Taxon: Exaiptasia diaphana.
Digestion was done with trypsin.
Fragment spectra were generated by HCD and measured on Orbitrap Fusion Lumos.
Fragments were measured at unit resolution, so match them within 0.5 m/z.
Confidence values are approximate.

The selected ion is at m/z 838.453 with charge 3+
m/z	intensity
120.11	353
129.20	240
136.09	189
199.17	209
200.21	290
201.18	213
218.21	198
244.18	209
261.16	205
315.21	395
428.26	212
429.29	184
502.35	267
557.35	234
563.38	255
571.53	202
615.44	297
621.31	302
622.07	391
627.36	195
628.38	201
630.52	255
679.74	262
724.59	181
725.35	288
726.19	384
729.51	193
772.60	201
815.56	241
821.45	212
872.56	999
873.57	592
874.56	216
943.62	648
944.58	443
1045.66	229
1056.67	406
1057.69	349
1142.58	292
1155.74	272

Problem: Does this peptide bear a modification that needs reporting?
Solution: No reportable modification.

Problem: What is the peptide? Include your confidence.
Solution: AQDIEAGDGTTTVVVIAGSLLNAVAK 0.99

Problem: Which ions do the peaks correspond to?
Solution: {"y9": 872.56, "y10": 943.62, "y9 iso1": 873.57, "y10 iso1": 944.58, "y11": 1056.67, "b3": 315.21, "b13-H2O++": 621.31, "y6": 615.44, "b12-H2O": 1142.58, "b2 or y2-H2O": 200.21, "y12": 1155.74, "y5": 502.35, "b14++": 679.74, "b13++": 630.52, "y8": 815.56, "y1-H2O": 129.20, "b5": 557.35, "b17++": 821.45, "b4": 428.26, "b6": 628.38, "y2": 218.21, "b15++": 729.51}

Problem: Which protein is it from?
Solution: T-complex protein 1 subunit delta (A0A913XKL1), residues 97 to 122 (shared; other genes: 1).

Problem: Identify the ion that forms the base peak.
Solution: m/z 872.56, ion y9, the last 9 residues (GSLLNAVAK), charge 1+.

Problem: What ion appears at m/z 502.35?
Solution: The identity of the m/z 502.35 peak is y5: the last 5 residues (NAVAK), charge 1+.

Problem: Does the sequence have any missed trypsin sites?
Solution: There are none.